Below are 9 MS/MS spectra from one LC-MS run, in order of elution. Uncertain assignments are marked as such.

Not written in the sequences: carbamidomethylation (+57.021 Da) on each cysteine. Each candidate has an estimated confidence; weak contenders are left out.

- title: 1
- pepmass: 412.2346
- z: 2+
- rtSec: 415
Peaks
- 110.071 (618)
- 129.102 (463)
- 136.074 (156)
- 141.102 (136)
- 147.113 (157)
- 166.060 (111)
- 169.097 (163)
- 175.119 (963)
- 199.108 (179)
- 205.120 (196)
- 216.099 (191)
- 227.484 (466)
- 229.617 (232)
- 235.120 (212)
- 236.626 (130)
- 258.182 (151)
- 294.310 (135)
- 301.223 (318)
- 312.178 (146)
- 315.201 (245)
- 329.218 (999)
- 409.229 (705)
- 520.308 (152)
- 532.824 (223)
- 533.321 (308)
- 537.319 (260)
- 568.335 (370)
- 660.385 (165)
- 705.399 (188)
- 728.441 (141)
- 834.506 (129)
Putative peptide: no peptide assigned

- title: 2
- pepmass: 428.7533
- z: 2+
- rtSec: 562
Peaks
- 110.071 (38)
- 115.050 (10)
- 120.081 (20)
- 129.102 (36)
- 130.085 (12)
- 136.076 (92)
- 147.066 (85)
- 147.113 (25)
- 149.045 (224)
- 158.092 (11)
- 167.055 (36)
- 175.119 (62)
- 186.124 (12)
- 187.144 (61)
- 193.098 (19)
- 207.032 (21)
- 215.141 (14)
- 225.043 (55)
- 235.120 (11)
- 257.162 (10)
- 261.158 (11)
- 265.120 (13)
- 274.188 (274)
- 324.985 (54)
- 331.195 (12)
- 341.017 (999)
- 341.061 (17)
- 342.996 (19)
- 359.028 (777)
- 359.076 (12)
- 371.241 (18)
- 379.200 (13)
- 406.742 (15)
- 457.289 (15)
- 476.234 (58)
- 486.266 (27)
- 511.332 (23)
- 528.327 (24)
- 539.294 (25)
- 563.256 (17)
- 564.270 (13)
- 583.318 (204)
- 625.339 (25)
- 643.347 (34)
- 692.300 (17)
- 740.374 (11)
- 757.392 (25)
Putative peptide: TIRPDVR 30%; or other 70%
Assigned peaks: 274.188: y2 | 583.318: b5 | 175.119: y1 | 187.144: a2 | 486.266: y4 | 625.339: y5-NH3 | 371.241: b3 | 215.141: b2 | 158.092: y1-NH3 | 235.120: y4-NH3++ | 257.162: y2-NH3

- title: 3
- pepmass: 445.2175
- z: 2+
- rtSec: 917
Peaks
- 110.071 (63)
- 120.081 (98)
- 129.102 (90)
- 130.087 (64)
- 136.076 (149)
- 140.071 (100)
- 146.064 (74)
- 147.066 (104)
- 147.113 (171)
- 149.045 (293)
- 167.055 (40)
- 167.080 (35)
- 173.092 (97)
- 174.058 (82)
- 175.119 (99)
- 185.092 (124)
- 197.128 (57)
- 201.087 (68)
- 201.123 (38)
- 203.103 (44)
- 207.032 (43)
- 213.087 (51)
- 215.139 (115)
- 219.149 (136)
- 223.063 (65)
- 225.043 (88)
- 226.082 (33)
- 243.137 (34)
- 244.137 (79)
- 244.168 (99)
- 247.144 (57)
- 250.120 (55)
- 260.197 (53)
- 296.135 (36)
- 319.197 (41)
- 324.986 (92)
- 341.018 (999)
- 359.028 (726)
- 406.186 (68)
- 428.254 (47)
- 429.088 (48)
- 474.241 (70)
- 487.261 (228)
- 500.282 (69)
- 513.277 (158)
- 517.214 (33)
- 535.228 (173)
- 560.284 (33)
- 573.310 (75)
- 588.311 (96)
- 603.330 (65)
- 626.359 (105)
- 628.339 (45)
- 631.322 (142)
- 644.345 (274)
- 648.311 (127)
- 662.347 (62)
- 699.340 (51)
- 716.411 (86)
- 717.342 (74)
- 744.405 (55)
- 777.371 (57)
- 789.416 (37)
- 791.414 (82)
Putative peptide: unidentified

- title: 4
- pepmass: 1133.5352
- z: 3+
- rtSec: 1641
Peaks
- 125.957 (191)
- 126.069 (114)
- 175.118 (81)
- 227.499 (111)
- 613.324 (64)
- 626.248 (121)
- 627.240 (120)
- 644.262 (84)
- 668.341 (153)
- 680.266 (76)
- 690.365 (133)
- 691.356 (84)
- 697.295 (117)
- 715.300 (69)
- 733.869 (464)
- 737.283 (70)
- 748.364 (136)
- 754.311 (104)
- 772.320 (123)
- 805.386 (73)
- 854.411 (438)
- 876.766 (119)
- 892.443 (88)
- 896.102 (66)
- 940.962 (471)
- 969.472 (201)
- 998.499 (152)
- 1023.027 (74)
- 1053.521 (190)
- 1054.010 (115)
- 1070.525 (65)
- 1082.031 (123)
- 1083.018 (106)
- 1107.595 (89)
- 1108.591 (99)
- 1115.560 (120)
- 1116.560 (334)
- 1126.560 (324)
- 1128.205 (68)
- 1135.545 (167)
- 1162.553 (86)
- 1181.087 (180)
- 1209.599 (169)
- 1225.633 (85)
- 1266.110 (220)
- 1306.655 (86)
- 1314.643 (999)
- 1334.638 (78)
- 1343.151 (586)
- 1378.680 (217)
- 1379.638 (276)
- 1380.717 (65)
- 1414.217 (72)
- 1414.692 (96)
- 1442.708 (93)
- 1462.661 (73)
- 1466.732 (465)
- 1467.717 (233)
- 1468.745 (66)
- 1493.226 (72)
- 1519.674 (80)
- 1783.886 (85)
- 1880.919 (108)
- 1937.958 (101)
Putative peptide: none found

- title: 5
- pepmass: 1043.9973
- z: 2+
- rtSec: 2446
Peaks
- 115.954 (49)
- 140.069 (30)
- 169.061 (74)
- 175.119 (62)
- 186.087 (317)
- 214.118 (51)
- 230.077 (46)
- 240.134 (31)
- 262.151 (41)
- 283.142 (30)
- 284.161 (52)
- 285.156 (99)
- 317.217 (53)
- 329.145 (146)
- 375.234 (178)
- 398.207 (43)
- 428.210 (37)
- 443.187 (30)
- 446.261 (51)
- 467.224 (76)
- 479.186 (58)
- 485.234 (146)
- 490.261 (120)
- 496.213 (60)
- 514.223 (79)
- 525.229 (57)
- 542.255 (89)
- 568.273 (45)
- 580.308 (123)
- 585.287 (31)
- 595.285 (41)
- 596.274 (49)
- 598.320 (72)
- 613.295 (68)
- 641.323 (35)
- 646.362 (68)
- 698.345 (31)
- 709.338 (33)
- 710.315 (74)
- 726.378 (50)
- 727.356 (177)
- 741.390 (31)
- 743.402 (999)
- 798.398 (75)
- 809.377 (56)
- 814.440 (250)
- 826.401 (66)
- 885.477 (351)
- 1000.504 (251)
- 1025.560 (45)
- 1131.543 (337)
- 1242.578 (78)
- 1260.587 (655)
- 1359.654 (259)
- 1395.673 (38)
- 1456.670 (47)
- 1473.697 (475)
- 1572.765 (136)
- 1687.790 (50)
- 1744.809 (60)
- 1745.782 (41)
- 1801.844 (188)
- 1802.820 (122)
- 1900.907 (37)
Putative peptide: not identified

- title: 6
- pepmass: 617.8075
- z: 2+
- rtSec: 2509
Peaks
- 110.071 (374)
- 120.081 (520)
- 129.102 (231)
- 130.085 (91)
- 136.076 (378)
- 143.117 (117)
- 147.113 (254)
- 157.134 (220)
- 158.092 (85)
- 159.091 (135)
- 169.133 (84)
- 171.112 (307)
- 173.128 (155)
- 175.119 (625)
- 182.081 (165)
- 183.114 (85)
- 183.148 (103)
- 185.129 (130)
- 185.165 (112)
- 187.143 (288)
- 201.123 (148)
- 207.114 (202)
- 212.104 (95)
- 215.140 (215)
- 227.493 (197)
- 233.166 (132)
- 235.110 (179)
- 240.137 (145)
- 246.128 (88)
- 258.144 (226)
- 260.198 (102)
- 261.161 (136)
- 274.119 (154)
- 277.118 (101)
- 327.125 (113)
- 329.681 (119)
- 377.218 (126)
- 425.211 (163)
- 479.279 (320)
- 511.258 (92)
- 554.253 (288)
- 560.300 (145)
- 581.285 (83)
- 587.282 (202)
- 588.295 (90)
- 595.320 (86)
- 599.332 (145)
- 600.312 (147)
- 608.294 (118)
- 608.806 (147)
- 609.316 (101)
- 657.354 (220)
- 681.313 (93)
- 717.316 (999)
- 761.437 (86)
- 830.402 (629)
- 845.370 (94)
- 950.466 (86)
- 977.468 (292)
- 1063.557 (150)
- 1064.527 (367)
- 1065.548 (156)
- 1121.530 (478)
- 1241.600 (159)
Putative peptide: not identified

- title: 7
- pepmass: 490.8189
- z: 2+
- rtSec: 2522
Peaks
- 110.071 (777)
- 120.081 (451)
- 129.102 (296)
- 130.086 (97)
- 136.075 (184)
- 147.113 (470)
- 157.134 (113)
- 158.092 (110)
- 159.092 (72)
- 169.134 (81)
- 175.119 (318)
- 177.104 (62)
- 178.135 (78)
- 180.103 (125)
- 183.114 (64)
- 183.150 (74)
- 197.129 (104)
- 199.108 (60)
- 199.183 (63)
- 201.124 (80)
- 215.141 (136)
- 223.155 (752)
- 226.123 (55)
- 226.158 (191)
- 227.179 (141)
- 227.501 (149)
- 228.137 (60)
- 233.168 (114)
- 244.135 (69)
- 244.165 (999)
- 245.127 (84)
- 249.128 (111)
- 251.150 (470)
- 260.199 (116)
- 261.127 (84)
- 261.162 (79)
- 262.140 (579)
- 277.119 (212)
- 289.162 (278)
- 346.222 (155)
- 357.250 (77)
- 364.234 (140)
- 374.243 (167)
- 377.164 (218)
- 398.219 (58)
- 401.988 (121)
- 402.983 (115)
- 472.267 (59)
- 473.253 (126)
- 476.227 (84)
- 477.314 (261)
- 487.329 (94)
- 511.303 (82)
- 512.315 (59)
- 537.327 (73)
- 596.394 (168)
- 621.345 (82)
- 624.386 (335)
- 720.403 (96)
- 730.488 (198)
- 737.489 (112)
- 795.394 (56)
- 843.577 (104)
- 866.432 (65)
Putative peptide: HLIILPFK 70%; or other 30%
Assigned peaks: 110.071: immonium H | 223.155: a2 | 147.113: y1 | 251.150: b2 | 120.081: immonium F | 129.102: y1-H2O | 477.314: b4 | 730.488: y6 | 346.222: b3-H2O | 364.234: b3 | 843.577: y7 | 130.086: y1-NH3

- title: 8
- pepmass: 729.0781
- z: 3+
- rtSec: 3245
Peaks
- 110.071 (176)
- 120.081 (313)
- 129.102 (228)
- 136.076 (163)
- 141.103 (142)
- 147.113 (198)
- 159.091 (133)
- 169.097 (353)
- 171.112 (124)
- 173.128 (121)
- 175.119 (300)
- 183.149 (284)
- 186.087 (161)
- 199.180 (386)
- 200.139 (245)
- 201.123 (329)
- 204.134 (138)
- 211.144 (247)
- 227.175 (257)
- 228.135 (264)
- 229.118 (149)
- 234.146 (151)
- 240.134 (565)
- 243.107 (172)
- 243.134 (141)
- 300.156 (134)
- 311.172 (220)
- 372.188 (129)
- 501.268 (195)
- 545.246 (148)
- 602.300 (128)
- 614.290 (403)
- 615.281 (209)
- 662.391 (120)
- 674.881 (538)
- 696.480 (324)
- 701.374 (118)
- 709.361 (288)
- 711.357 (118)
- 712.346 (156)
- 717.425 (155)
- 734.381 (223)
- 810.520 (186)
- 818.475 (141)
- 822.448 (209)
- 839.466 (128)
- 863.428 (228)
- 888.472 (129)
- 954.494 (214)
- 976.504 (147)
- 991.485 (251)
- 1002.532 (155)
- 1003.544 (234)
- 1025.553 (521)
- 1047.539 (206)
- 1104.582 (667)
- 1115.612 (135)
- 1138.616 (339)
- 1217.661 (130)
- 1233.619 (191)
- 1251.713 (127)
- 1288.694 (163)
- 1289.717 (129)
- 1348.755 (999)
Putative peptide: KFESEILEAISQNPVVIIR 75%; or other 25%
Assigned peaks: 696.480: y6 | 120.081: immonium F | 175.119: y1 | 734.381: b6 | 1047.539: b9 | 810.520: y7 | 717.425: y13-H2O++ | 976.504: b8

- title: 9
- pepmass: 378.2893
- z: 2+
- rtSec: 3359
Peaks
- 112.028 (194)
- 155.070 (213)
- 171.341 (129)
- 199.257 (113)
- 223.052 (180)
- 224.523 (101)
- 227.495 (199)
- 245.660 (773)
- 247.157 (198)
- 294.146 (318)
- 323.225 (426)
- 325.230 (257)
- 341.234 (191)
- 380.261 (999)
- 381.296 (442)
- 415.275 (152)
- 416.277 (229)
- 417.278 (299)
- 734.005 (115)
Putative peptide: unidentified

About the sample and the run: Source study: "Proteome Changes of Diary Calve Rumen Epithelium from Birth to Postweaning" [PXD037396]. The sample comes from Bos taurus. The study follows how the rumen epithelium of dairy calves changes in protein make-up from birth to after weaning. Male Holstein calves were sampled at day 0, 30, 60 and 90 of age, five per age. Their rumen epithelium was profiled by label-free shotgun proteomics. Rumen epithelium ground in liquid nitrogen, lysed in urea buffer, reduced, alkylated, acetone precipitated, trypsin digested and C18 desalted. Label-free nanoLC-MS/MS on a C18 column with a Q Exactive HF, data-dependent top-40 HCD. Recorded for this sample: strain: Holstein; material: rumen epithelium. The peptides result from digestion with trypsin. Setup: Q Exactive HF, HCD.